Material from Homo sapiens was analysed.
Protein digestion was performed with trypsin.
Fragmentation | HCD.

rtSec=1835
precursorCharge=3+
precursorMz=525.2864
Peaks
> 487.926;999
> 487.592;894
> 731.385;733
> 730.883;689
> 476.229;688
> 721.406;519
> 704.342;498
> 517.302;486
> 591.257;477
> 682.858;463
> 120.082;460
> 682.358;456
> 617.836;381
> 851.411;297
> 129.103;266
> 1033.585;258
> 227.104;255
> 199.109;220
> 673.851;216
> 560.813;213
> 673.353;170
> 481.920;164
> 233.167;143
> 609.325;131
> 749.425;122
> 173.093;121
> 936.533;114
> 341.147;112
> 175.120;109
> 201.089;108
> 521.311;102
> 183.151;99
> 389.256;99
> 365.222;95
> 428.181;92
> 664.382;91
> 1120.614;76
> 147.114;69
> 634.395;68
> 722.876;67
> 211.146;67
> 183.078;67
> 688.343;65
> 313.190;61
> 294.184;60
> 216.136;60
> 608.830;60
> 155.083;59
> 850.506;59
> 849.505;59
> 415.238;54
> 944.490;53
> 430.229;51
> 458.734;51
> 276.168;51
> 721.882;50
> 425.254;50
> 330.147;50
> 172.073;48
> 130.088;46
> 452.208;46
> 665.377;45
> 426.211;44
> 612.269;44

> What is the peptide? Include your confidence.
LPENSPSKGFQLTR - very strong

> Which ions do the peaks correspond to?
175.120 y1
276.168 y2
389.256 y3
664.382 y5
721.406 y6
849.505 y7
425.254 y7^2+
936.533 y8
1033.585 y9
517.302 y9^2+
1120.614 y10
560.813 y10^2+
617.836 y11^2+
682.358 y12^2+
730.883 y13^2+
487.592 y13^3+
211.146 b2
608.830 y11-H2O^2+
609.325 y11-NH3^2+
673.353 y12-H2O^2+
673.851 y12-NH3^2+
721.882 y13-H2O^2+
183.151 a2
313.190 int. PSK
341.147 int. PEN
428.181 int. PENS
612.269 int. PENSPS
120.082 imm(F)
487.926 y13^3+ 13C
682.858 y12^2+ 13C
731.385 y13^2+ 13C
850.506 y7 13C